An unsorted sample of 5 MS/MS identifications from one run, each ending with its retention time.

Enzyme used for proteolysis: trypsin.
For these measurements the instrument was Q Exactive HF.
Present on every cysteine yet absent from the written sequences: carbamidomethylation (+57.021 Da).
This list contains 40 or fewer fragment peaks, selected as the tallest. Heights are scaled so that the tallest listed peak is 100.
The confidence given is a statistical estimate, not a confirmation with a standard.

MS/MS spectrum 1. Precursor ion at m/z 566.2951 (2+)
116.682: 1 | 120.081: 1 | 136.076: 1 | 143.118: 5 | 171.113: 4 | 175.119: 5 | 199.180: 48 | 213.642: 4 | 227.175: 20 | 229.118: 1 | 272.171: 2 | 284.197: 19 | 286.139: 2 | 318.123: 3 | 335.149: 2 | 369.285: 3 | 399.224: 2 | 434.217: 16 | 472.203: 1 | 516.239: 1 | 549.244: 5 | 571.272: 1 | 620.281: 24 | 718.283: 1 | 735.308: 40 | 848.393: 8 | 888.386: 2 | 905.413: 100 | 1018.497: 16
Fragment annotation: 143.118: int. LG-CO; 171.113: int. LG; 175.119: y1; 199.180: a2; 227.175: b2; 229.118: int. ID; 284.197: b3; 286.139: int. GID; 318.123: y2-NH3; 335.149: y2; 399.224: int. LGID; 434.217: y3; 549.244: y4; 620.281: y5; 718.283: y6-NH3; 735.308: y6; 848.393: y7; 888.386: y8-NH3; 905.413: y8; 1018.497: y9
Shortlist:
  ILGIDADVCR	99%
tR = 69.4 min

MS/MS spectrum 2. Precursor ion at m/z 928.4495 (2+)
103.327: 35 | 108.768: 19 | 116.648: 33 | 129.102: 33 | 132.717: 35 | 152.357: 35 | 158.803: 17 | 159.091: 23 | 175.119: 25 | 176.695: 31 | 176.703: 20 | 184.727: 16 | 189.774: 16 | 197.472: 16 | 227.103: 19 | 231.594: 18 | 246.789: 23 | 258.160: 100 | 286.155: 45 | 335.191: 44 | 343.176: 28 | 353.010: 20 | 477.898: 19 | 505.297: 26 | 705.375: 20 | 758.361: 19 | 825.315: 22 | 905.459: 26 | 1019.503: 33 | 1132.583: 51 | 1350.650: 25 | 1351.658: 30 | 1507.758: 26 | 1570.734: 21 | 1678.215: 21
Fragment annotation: 129.102: y1-H2O; 159.091: Imm-W; 258.160: a2; 286.155: b2; 335.191: y3; 343.176: b3; 505.297: y5; 705.375: y7; 905.459: y9; 1019.503: y10; 1132.583: y11; 1350.650: y13; 1351.658: y13 isotope; 1570.734: y15
Shortlist:
  WVGYAM[Oxidation]LNAEEAGITSK	99%
tR = 80.5 min

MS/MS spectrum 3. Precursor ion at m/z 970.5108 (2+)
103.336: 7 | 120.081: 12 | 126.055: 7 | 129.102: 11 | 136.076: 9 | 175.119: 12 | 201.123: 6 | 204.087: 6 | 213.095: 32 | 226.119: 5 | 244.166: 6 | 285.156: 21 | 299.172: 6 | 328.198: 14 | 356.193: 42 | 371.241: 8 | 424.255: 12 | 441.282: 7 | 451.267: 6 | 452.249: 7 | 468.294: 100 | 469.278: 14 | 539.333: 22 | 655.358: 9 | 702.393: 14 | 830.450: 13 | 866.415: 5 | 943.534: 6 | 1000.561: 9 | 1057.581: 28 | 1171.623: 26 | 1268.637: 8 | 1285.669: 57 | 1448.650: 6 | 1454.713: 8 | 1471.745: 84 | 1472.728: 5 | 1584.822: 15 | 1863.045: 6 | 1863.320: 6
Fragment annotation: 136.076: Imm-Y; 175.119: y1; 285.156: b3; 299.172: int. LNA; 328.198: a4; 356.193: b4; 371.241: y3; 441.282: a5; 451.267: b5-H2O; 452.249: b5-NH3; 468.294: y4; 469.278: b5; 539.333: y5; 655.358: b6; 702.393: y6; 830.450: y7; 866.415: b8-NH3; 943.534: y8; 1000.561: y9; 1057.581: y10; 1171.623: y11; 1268.637: y12-NH3; 1285.669: y12; 1454.713: b14-H2O; 1471.745: y13; 1472.728: b14; 1584.822: y14
Shortlist:
  GLNALWNNGGIQYAPPVR	99%
tR = 93.8 min

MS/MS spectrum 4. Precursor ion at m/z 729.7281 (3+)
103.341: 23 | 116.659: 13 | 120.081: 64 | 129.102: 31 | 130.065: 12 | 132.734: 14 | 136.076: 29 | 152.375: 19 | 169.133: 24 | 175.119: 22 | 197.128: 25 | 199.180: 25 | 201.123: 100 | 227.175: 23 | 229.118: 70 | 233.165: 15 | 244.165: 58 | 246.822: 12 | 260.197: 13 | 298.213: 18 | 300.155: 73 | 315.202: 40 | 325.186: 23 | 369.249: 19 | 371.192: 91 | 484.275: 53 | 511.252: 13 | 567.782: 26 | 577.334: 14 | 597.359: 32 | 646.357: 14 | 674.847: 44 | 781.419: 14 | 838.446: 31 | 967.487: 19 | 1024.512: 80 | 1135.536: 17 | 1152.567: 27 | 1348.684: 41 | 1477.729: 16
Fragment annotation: 120.081: Imm-F; 129.102: y1-H2O; 136.076: Imm-Y; 169.133: int. PV-CO; 197.128: int. PV; 199.180: int. II-CO; 201.123: a2; 227.175: int. II; 229.118: b2; 244.165: y2; 298.213: int. AII; 300.155: b3; 315.202: y3; 325.186: int. PVQ; 369.249: int. IAAI; 371.192: b4; 484.275: b5; 511.252: int. PVQGE; 567.782: y11-H2O^2; 577.334: y5; 597.359: b6; 674.847: y13^2; 781.419: y7; 838.446: y8; 967.487: y9; 1024.512: y10; 1135.536: y11-NH3; 1152.567: y11; 1348.684: y13; 1477.729: y14
Shortlist:
  DIAAIIIEPVQGEGGFYVAPK	99%
tR = 102.9 min

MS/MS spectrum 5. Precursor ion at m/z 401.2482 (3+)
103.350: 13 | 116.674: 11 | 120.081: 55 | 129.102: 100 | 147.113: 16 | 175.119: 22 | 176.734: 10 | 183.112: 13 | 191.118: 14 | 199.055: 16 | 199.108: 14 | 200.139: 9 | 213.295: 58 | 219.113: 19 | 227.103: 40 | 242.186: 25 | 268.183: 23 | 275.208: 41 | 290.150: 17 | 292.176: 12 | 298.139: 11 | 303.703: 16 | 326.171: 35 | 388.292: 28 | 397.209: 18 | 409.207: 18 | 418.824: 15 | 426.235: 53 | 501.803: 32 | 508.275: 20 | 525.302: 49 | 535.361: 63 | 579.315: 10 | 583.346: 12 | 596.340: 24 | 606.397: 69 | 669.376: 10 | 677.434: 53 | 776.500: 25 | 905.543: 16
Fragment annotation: 120.081: Imm-F; 129.102: y1-H2O; 147.113: y1; 183.112: b2-NH3; 191.118: int. AF-CO; 199.108: int. PE-CO; 200.139: b2; 219.113: int. AF; 227.103: int. PE; 242.186: int. LK; 268.183: y4^2; 275.208: y2; 290.150: int. AAF; 298.139: int. APE; 303.703: y5^2; 326.171: int. PEV; 388.292: y3; 397.209: int. APEV; 409.207: b4-NH3; 426.235: b4; 501.803: y9^2; 508.275: b5-NH3; 525.302: b5; 535.361: y4; 579.315: b6-NH3; 596.340: b6; 606.397: y5; 677.434: y6; 776.500: y7; 905.543: y8
Shortlist:
  KAPEVAAFLKK	99%
tR = 60.8 min